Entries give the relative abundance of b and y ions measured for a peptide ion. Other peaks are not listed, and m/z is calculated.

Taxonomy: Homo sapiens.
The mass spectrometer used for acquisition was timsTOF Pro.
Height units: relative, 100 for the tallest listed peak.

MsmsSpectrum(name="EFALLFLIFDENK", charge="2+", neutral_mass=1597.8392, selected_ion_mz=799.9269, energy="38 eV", ms2={
    261.156: (46, "y2+"),
    277.118: (58, "b2+"),
    348.155: (60, "b3+"),
    505.225: (43, "y4+"),
    574.324: (42, "b5+"),
    652.294: (28, "y5+"),
    721.392: (27, "b6+"),
    765.378: (100, "y6+"),
    834.476: (61, "b7+"),
    878.462: (61, "y7+"),
    947.560: (42, "b8+"),
    1025.530: (47, "y8+"),
    1094.629: (13, "b9+"),
    1138.614: (45, "y9+"),
    1322.735: (6, "y11+")
})

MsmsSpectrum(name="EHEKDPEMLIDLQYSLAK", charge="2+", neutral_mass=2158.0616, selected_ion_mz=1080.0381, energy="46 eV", ms2={
    396.151: (39, "b3+"),
    418.266: (100, "y4+"),
    524.246: (89, "b4+"),
    581.329: (92, "y5+"),
    639.273: (74, "b5+"),
    822.472: (54, "y7+"),
    865.369: (77, "b7+"),
    1520.803: (26, "y13+")
})

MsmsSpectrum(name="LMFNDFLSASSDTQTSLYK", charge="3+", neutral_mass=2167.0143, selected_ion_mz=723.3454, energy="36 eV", ms2={
    310.176: (50, "y2+"),
    423.260: (100, "y3+"),
    510.292: (37, "y4+"),
    611.340: (59, "y5+"),
    621.270: (66, "b5+"),
    739.398: (63, "y6+"),
    768.339: (23, "b6+"),
    840.446: (53, "y7+"),
    955.473: (92, "y8+"),
    1039.492: (76, "b9+"),
    1042.505: (52, "y9+"),
    1126.524: (57, "b10+"),
    1129.537: (7, "y10+"),
    1287.606: (26, "y12+"),
    1400.690: (34, "y13+")
})

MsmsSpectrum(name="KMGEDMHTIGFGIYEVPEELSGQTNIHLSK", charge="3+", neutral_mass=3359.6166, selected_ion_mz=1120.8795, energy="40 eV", ms2={
    234.145: (57, "y2+"),
    347.229: (49, "y3+"),
    484.288: (52, "y4+"),
    597.372: (53, "y5+"),
    711.415: (39, "y6+"),
    776.902: (98, "y14++"),
    890.957: (100, "y16++"),
    904.921: (25, "b16++"),
    1082.490: (96, "b19++"),
    1084.575: (42, "y10+"),
    1159.587: (48, "y21++"),
    1182.548: (91, "b21++"),
    1266.653: (39, "y23++"),
    1326.701: (69, "y12+"),
    1552.797: (28, "y14+")
})

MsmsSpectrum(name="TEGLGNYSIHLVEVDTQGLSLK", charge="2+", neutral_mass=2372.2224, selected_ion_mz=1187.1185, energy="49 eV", ms2={
    517.334: (48, "y5+"),
    735.331: (79, "b7+"),
    746.441: (73, "y7+"),
    935.447: (40, "b9+"),
    960.536: (8, "y9+"),
    1188.647: (100, "y11+")
})

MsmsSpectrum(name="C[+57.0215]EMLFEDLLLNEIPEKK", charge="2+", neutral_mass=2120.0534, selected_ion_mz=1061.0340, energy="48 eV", ms2={
    421.121: (66, "b3+"),
    501.303: (100, "y4+"),
    534.205: (26, "b4+"),
    857.473: (36, "y7+"),
    1083.641: (32, "y9+"),
    1151.511: (24, "b9+"),
    1311.752: (17, "y11+"),
    1440.794: (17, "y12+")
})

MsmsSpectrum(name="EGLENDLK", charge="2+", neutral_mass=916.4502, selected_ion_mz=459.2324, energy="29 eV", ms2={
    260.197: (100, "y2+"),
    375.224: (11, "y3+"),
    489.267: (77, "y4+"),
    618.309: (62, "y5+"),
    658.268: (47, "b6+"),
    731.393: (56, "y6+"),
    788.415: (51, "y7+")
})

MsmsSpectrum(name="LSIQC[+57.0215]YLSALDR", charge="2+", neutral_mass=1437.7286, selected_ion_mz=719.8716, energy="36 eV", ms2={
    314.207: (46, "b3+"),
    403.230: (19, "y3+"),
    442.266: (54, "b4+"),
    474.267: (22, "y4+"),
    561.299: (100, "y5+"),
    602.297: (65, "b5+"),
    674.383: (27, "y6+"),
    765.360: (43, "b6+"),
    837.446: (82, "y7+"),
    965.476: (32, "b8+"),
    997.477: (33, "y8+"),
    1125.536: (50, "y9+"),
    1238.620: (23, "y10+"),
    1325.652: (17, "y11+")
})

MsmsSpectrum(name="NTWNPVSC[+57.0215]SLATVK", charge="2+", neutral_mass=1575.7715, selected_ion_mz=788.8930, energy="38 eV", ms2={
    402.177: (100, "b3+"),
    516.220: (34, "b4+"),
    613.273: (28, "b5+"),
    618.382: (33, "y6+"),
    778.413: (42, "y7+"),
    865.445: (54, "y8+"),
    1061.566: (57, "y10+"),
    1175.609: (21, "y11+"),
    1331.605: (19, "b12+"),
    1361.688: (42, "y12+")
})

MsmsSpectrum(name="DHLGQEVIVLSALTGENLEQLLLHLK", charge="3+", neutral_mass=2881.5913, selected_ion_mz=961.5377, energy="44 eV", ms2={
    253.093: (43, "b2+"),
    260.197: (48, "y2+"),
    366.177: (62, "b3+"),
    397.256: (26, "y3+"),
    496.264: (53, "b9++"),
    680.300: (100, "b6+"),
    688.383: (58, "b13++"),
    754.428: (36, "y13++"),
    767.417: (54, "b15++"),
    779.368: (20, "b7+"),
    810.970: (38, "y14++"),
    864.567: (25, "y7+"),
    892.452: (29, "b8+"),
    991.521: (61, "b9+"),
    993.609: (43, "y8+"),
    1102.157: (43, "y20++"),
    1104.605: (35, "b10+"),
    1191.637: (5, "b11+"),
    1507.848: (21, "y13+")
})

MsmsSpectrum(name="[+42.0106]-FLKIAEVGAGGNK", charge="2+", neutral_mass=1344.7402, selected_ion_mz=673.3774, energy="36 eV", ms2={
    261.156: (30, "y2+"),
    318.177: (43, "y3+"),
    431.265: (29, "b3+"),
    544.349: (31, "b4+"),
    744.429: (24, "b6+"),
    802.405: (100, "y9+"),
    915.489: (44, "y10+"),
    1028.578: (22, "b10+")
})